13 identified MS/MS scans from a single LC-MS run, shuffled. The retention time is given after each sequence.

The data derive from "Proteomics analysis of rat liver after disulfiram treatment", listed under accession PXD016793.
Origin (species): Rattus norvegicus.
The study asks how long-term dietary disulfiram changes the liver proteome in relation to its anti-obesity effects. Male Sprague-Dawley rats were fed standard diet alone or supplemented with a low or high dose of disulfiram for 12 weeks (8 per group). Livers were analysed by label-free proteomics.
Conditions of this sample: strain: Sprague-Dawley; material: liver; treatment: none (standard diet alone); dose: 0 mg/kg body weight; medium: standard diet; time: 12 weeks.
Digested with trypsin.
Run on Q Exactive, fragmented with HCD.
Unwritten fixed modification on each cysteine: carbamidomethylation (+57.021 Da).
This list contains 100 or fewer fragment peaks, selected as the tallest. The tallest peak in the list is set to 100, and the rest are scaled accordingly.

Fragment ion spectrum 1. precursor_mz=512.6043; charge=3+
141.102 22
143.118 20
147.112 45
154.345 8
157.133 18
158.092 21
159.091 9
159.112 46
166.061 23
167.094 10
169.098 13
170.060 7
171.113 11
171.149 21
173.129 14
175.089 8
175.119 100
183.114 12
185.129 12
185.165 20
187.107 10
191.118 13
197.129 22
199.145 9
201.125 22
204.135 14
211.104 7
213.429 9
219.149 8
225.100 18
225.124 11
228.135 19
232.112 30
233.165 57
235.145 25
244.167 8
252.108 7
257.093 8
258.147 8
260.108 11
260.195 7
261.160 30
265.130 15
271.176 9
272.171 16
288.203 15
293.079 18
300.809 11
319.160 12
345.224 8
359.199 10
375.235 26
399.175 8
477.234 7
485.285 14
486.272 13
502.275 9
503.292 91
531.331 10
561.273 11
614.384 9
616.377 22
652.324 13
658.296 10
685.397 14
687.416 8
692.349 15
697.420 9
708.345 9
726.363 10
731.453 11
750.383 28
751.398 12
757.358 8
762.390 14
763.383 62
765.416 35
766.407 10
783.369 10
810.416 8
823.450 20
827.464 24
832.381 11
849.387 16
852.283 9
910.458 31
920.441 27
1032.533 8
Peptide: YVSHFTNALQSIR
Certainty: 0.99
Peaks accounted for: 158.092 = y1-NH3 | 175.119 = y1 | 235.145 = a2 | 271.176 = y2-NH3 | 288.203 = y2 | 375.235 = y3 | 485.285 = y4-H2O | 486.272 = y4-NH3 | 503.292 = y4 | 616.377 = y5 | 687.416 = y6 | 849.387 = b7
Recorded at 82.8 min

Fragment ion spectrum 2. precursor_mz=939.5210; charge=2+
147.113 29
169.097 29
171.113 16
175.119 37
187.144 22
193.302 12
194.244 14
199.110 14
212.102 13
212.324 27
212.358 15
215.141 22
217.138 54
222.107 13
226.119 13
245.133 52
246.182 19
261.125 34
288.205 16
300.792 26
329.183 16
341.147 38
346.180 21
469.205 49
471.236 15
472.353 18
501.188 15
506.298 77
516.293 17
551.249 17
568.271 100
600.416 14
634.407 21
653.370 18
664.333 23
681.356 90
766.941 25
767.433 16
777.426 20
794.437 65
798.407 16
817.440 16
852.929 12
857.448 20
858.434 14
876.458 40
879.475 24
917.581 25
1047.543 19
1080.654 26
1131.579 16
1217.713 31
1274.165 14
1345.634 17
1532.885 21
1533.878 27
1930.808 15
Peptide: MLTPAFHYGILKPYVK
Certainty: 0.99
Peaks accounted for: 147.113 = y1 | 217.138 = a2 | 245.133 = b2 | 246.182 = y2 | 346.180 = b3 | 471.236 = int(HYGI) | 506.298 = y4 | 634.407 = y5 | 766.941 = y13 2+ | 798.407 = b7 | 917.581 = y8 | 1080.654 = y9 | 1131.579 = b10 | 1217.713 = y10 | 1532.885 = y13 | 1533.878 = y13 13C
Recorded at 107.9 min

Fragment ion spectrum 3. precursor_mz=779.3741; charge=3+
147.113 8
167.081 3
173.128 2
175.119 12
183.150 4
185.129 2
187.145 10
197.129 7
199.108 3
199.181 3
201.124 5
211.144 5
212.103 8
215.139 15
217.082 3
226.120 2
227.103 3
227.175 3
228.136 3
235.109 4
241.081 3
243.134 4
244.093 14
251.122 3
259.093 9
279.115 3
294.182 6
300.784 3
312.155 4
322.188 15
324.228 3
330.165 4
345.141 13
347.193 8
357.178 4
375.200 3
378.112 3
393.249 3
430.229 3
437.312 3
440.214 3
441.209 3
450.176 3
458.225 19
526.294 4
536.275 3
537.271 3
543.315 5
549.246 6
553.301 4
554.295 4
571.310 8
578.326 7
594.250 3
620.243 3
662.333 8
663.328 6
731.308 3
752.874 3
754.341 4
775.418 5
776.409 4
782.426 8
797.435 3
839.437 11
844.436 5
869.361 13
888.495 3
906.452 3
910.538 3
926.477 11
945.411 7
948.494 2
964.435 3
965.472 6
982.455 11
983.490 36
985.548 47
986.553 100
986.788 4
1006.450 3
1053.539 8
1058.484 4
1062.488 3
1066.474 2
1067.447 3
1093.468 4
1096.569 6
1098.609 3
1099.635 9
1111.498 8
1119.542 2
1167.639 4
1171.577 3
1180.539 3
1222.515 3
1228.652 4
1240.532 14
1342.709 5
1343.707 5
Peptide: FSKDFEDIEEIGSGGFGQVFK
Certainty: 0.99
Peaks accounted for: 147.113 = y1 | 197.129 = y3 2+ | 235.109 = b2 | 294.182 = y2 | 375.200 = int(QVF) | 393.249 = y3 | 578.326 = y5 | 754.341 = b6 | 782.426 = y7 | 839.437 = y8 | 869.361 = b7 | 926.477 = y9 | 964.435 = b8-H2O | 965.472 = y10-H2O | 982.455 = b8 | 983.490 = y10 | 1093.468 = b9-H2O | 1096.569 = y11 | 1111.498 = b9 | 1222.515 = b10-H2O | 1240.532 = b10
Further peaks fit a co-eluting peptide: LTDQLPLIIVCDR (2+), giving 175.119 = y1 | 215.139 = b2 | 330.165 = b3 | 450.176 = y3 | 458.225 = b4 | 549.246 = y4 | 571.310 = b5 | 662.333 = y5 | 775.418 = y6 | 888.495 = y7 | 985.548 = y8
Recorded at 131.9 min

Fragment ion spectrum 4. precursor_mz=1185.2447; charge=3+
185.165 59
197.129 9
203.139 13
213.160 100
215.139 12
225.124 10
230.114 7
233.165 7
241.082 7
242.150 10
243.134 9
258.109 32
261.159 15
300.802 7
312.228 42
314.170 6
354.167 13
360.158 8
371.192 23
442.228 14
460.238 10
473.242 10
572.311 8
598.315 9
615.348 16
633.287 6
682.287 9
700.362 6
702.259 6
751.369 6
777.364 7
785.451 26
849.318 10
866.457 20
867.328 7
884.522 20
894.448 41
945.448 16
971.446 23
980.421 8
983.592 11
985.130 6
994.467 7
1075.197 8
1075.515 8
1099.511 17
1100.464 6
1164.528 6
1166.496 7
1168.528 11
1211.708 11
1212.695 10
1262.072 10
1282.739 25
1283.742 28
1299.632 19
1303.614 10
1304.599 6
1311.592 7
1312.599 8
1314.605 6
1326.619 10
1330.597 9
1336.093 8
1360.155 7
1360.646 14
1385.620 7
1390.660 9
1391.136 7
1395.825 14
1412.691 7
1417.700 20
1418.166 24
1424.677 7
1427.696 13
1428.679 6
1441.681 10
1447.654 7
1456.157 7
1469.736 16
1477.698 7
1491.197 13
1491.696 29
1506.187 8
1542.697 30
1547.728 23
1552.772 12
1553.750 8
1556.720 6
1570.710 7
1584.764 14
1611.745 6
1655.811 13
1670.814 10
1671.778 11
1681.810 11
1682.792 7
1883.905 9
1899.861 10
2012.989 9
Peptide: VLVMEGAGHPCYLDKPDEWHTGLLDFLQELA
Certainty: 0.99
Peaks accounted for: 185.165 = a2 | 203.139 = y2 | 213.160 = b2 | 258.109 = int(EGA) | 312.228 = b3 | 314.170 = y3-H2O | 360.158 = int(VME) | 371.192 = int(LQE) | 442.228 = y4-H2O | 460.238 = y4 | 473.242 = int(LVME) | 572.311 = b5 | 700.362 = b7 | 777.364 = int(PCYLDK) | 866.457 = a9 | 894.448 = b9 | 1099.511 = b19 2+ | 1303.614 = b23 2+ | 1314.605 = b12 | 1360.155 = b24 2+ | 1360.646 = b24 2+ 13C | 1390.660 = y23-NH3 2+ | 1427.696 = b13 | 1491.197 = b26 2+ | 1491.696 = y26 2+ | 1542.697 = b14 | 1547.728 = b27 2+ | 1611.745 = b28 2+ | 1670.814 = b15 | 1883.905 = y16
Recorded at 135.6 min

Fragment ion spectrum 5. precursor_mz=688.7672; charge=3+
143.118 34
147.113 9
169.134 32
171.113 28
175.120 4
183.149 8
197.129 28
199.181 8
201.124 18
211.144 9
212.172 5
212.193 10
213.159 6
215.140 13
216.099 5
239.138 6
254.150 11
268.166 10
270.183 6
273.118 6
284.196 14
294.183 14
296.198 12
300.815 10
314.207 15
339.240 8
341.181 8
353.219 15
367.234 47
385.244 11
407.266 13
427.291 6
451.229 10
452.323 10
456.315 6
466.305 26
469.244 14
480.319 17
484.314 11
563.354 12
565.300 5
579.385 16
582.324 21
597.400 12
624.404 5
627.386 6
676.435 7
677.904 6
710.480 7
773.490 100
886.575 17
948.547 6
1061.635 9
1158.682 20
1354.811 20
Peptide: GILTVIIPVGSQLPLGVIFK
Certainty: 0.99
Peaks accounted for: 143.118 = a2 | 147.113 = y1 | 169.134 = int(PV-CO) | 171.113 = b2 | 183.149 = int(IP-CO) | 197.129 = int(PV) | 201.124 = int(TV) | 211.144 = int(IP) | 213.159 = int(VI) | 215.140 = int(LT) | 216.099 = int(SQ) | 254.150 = int(PVG) | 268.166 = int(PLG) | 270.183 = int(LGV) | 273.118 = int(GSQ) | 284.196 = b3 | 294.183 = y2 | 296.198 = int(LTV-H2O) | 314.207 = int(LTV) | 341.181 = int(PVGS) | 367.234 = b4-H2O | 385.244 = b4 | 407.266 = y3 | 427.291 = int(ILTV) | 456.315 = a5 | 466.305 = b5-H2O | 469.244 = int(PVGSQ) | 480.319 = int(PLGVI) | 484.314 = b5 | 563.354 = y5 | 579.385 = b6-H2O | 582.324 = int(PVGSQL) | 597.400 = b6 | 627.386 = int(PLGVIF) | 676.435 = y6 | 677.904 = y13 2+ | 710.480 = b7 | 773.490 = y7 | 886.575 = y8 | 1158.682 = y11 | 1354.811 = y13
Recorded at 136.5 min

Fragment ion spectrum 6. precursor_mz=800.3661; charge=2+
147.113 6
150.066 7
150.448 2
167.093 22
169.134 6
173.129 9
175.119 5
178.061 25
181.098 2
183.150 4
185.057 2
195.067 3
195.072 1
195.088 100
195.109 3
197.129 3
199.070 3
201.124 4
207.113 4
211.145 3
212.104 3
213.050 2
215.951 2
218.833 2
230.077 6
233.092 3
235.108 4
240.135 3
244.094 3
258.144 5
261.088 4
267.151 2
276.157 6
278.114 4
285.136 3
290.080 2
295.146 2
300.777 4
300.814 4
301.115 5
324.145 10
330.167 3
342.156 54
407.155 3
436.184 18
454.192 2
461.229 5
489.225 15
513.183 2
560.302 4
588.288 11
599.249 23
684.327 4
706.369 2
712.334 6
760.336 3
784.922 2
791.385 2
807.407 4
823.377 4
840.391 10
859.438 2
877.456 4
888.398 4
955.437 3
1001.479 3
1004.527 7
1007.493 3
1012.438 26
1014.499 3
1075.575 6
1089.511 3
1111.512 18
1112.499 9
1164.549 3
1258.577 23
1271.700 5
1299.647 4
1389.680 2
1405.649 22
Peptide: GHFFVGDQIYCEK
Certainty: 0.99
Peaks accounted for: 147.113 = y1 | 167.093 = a2 | 195.088 = b2 | 244.094 = int(DQ) | 258.144 = y2-H2O | 267.151 = int(FF-CO) | 276.157 = y2 | 285.136 = int(HF) | 290.080 = int(CE) | 295.146 = int(FF) | 301.115 = int(GDQ) | 324.145 = b3-H2O | 342.156 = b3 | 436.184 = y3 | 461.229 = a4 | 489.225 = b4 | 560.302 = a5 | 588.288 = b5 | 599.249 = y4 | 712.334 = y5 | 760.336 = b7 | 840.391 = y6 | 888.398 = b8 | 1001.479 = b9 | 1012.438 = y8 | 1111.512 = y9 | 1164.549 = b10 | 1258.577 = y10 | 1405.649 = y11
Recorded at 83.4 min

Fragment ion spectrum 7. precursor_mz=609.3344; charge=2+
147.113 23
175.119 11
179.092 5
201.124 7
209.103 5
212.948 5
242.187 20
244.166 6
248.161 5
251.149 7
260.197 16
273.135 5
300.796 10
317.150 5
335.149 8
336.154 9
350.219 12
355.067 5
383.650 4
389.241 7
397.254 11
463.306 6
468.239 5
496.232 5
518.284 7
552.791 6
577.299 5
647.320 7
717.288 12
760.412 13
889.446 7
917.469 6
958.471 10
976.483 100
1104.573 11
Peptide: IKSEIEEELK
Certainty: 0.99
Peaks accounted for: 147.113 = y1 | 242.187 = b2 | 260.197 = y2 | 389.241 = y3 | 518.284 = y4 | 552.791 = y9 2+ | 647.320 = y5 | 760.412 = y6 | 889.446 = y7 | 958.471 = b8 | 976.483 = y8 | 1104.573 = y9
Recorded at 56.5 min

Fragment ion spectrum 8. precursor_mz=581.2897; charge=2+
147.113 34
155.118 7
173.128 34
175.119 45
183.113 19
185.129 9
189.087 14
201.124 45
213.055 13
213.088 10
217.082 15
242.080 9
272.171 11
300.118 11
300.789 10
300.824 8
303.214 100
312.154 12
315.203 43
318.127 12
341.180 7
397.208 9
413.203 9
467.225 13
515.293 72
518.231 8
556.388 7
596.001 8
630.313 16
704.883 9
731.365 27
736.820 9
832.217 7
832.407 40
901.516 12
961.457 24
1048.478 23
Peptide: LSETTDPDKR
Certainty: 0.99
Peaks accounted for: 173.128 = a2 | 175.119 = y1 | 183.113 = b2-H2O | 189.087 = int(SE-CO) | 201.124 = b2 | 213.088 = int(DP) | 217.082 = int(SE) | 300.118 = int(SET-H2O) | 303.214 = y2 | 312.154 = b3-H2O | 318.127 = int(SET) | 341.180 = int(PDK) | 413.203 = b4-H2O | 515.293 = y4 | 630.313 = y5 | 731.365 = y6 | 832.407 = y7 | 961.457 = y8 | 1048.478 = y9
Recorded at 25.9 min

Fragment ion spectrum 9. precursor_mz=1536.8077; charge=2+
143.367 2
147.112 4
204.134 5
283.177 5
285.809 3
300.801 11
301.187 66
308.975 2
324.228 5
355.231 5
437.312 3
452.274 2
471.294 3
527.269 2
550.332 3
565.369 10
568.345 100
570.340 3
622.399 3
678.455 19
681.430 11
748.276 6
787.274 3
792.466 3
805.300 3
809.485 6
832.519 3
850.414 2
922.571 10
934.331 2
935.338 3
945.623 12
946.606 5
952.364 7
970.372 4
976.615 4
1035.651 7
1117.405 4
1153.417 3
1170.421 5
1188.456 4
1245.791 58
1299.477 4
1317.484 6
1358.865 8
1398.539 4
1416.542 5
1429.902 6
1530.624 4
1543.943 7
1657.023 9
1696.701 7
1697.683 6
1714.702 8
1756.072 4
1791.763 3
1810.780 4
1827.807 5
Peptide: ESFGEDTGFM(ox)AEVLNAIPILLQIPGLPGK
Certainty: 0.99
Peaks accounted for: 147.112 = y1 | 204.134 = y2 | 283.177 = y3-H2O | 301.187 = y3 | 324.228 = int(IPI) | 355.231 = int(LLQ) | 437.312 = int(IPIL) | 471.294 = y5 | 565.369 = int(PILLQ) | 568.345 = y6 | 678.455 = int(PILLQI) | 681.430 = y7 | 748.276 = b7-H2O | 792.466 = y8-NH3 | 805.300 = b8-H2O | 809.485 = y8 | 922.571 = y9 | 952.364 = b9-H2O | 970.372 = b9 | 1035.651 = y10 | 1117.405 = b10 | 1170.421 = b11-H2O | 1188.456 = b11 | 1245.791 = y12 | 1299.477 = b12-H2O | 1317.484 = b12 | 1358.865 = y13 | 1398.539 = b13-H2O | 1416.542 = b13 | 1429.902 = y14 | 1543.943 = y15 | 1657.023 = y16 | 1696.701 = b16-H2O | 1697.683 = b16-NH3 | 1714.702 = b16 | 1810.780 = b17-NH3 | 1827.807 = b17
Recorded at 136.8 min

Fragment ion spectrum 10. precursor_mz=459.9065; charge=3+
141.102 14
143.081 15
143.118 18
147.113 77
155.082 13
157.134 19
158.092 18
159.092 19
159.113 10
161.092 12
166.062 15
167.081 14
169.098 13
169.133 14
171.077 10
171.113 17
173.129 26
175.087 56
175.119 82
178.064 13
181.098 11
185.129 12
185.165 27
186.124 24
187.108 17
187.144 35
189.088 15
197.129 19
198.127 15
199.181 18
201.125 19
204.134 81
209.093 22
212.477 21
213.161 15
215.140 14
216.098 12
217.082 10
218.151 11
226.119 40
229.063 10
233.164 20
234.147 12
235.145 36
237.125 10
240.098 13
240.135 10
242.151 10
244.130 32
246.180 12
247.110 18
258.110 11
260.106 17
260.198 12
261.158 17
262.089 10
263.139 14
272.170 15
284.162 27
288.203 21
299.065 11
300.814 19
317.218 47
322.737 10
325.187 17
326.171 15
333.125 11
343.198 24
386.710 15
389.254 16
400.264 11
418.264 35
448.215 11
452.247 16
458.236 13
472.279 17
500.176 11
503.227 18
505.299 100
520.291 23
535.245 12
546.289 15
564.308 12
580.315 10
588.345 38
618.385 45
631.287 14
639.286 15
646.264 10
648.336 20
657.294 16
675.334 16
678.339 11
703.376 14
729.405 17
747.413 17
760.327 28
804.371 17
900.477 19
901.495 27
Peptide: DKVCQELSTLGK
Certainty: 0.99
Peaks accounted for: 147.113 = y1 | 159.113 = y3 2+ | 186.124 = y2-H2O | 187.108 = y2-NH3 | 201.125 = y4-NH3 2+ | 204.134 = y2 | 226.119 = b2-H2O | 244.130 = b2 | 317.218 = y3 | 325.187 = b3-H2O | 326.171 = b3-NH3 | 343.198 = b3 | 418.264 = y4 | 503.227 = b4 | 505.299 = y5 | 618.385 = y6 | 631.287 = b5 | 760.327 = b6
Recorded at 67.3 min

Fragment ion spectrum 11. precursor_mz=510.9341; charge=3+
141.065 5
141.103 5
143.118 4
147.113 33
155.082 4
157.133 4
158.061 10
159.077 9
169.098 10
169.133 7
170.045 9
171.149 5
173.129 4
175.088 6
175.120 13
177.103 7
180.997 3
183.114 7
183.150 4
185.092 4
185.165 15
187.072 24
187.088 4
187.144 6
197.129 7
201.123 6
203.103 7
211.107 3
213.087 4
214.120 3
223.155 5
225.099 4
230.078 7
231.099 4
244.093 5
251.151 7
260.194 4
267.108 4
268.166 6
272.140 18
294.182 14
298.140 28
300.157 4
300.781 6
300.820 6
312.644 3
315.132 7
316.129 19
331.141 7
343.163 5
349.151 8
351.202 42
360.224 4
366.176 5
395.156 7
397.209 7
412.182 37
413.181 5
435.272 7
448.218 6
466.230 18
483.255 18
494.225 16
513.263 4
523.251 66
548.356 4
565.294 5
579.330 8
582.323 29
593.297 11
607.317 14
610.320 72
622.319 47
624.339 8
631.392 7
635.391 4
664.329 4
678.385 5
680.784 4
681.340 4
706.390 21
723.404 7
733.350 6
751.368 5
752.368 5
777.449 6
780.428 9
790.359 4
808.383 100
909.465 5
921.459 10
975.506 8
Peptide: VPAENVLGEVGDGFK
Certainty: 0.99
Peaks accounted for: 141.103 = int(PA-CO) | 147.113 = y1 | 159.077 = int(GE-CO) | 169.098 = int(PA) | 169.133 = a2 | 187.072 = int(GE) | 197.129 = b2 | 214.120 = int(NV) | 230.078 = int(GDG) | 244.093 = int(EN) | 268.166 = b3 | 294.182 = y2 | 298.140 = int(PAE) | 300.157 = int(LGE) | 315.132 = int(AEN) | 343.163 = int(ENV) | 351.202 = y3 | 397.209 = b4 | 412.182 = int(PAEN) | 448.218 = y4-H2O | 466.230 = y4 | 494.225 = b5-NH3 | 523.251 = y5 | 582.323 = a6 | 593.297 = b6-NH3 | 610.320 = b6 | 622.319 = y6 | 624.339 = int(PAENVL) | 723.404 = b7 | 733.350 = y7-H2O | 751.368 = y7 | 780.428 = b8 | 808.383 = y8 | 909.465 = b9 | 921.459 = y9
Recorded at 108.5 min

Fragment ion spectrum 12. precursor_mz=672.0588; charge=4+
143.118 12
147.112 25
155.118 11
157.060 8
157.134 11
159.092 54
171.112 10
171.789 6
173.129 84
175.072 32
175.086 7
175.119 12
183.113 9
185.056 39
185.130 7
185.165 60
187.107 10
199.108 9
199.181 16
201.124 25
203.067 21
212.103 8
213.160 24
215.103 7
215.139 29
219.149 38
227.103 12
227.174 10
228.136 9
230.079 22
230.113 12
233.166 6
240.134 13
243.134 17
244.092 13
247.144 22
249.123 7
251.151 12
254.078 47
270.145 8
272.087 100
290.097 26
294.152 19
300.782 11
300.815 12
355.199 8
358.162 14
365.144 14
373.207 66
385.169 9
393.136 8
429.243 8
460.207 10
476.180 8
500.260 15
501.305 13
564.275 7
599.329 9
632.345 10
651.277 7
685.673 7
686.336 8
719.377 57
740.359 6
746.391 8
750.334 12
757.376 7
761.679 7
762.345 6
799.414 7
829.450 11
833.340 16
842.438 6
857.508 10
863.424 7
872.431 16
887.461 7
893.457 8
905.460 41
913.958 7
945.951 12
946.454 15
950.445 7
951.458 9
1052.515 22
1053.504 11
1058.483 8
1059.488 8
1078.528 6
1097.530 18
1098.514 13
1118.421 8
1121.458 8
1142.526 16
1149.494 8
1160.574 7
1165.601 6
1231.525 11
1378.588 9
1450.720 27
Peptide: DSSLGGDYM(ox)GVHPMGLFWSMKPEK
Certainty: 0.98
Peaks accounted for: 147.112 = y1 | 159.092 = immonium W | 175.072 = a2 | 185.056 = b2-H2O | 187.107 = y3 2+ | 203.067 = b2 | 228.136 = int(LGG) | 230.079 = int(GGD) | 251.151 = y4 2+ | 272.087 = b3-H2O | 290.097 = b3 | 355.199 = y3-H2O | 373.207 = y3 | 385.169 = b4-H2O | 460.207 = b5 | 501.305 = y4 | 632.345 = y5 | 719.377 = y6 | 761.679 = y20 3+ | 863.424 = y15-H2O 2+ | 872.431 = y15 2+ | 887.461 = y7-H2O | 905.460 = y7 | 913.958 = y16-CH4SO 2+ | 945.951 = y16 2+ | 946.454 = y16 2+ 13C | 1052.515 = y8 | 1165.601 = y9 | 1450.720 = y12
Recorded at 123.2 min

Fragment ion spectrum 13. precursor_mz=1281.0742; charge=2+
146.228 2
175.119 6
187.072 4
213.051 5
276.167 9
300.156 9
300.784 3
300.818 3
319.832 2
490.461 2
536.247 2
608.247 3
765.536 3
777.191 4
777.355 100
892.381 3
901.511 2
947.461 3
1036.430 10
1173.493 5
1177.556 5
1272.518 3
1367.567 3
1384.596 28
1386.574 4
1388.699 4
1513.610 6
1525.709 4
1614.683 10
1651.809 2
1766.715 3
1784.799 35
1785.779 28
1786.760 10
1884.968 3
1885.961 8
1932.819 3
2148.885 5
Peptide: GELLGCFGLTEPNHGSDPGSMETR
Certainty: 0.99
Peaks accounted for: 175.119 = y1 | 187.072 = b2 | 276.167 = y2 | 300.156 = b3 | 536.247 = y4 | 777.355 = b7 | 892.381 = y8 | 947.461 = b9 | 1036.430 = y10 | 1173.493 = y11 | 1177.556 = b11 | 1367.567 = y13-NH3 | 1384.596 = y13 | 1513.610 = y14 | 1525.709 = b14 | 1614.683 = y15 | 1784.799 = b17 | 2148.885 = y20
Recorded at 106.1 min